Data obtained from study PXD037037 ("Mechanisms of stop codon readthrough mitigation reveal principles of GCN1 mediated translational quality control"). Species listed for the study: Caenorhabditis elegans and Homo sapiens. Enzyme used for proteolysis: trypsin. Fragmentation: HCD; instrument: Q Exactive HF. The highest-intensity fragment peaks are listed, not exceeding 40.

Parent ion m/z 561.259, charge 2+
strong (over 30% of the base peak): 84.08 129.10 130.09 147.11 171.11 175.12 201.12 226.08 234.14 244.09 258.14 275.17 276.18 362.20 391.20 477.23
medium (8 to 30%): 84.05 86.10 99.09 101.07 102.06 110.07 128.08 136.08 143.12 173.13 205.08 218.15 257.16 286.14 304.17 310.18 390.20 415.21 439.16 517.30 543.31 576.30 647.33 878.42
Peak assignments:
y1 +K: 147.11
y2 +A: 218.15
y4 +GS: 362.20
y5 +N[+0.9840]: 477.23
y6 +V: 576.30
y7 +A: 647.33
y10 +SGS: 878.42
b2 +EN: 244.09
y1-H2O: 129.10
y1-NH3: 130.09
y2-NH3: 201.12
b2-H2O: 226.08
a1: 102.06
internal SAV: 258.14
internal AVN[+0.9840]: 286.14
imm. E-H2O: 84.05
imm. K-NH3: 84.08
Leading candidate: ENSGSAVN[+0.9840]GSAK (almost certain)
Elemental formula: C43H72N14O21; Calculated monoisotopic mass: 1120.4996 Da; Bonds covered: 7 of 11; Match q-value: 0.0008; From protein: Nucleolar protein 16 (CELE_F49E2.5, A0A4V0IKJ7); Organism: Caenorhabditis elegans; Precursor neutral mass: 1120.503 Da; Order not fixed by the main ion series: E1-N2, S3-S5, G9-S10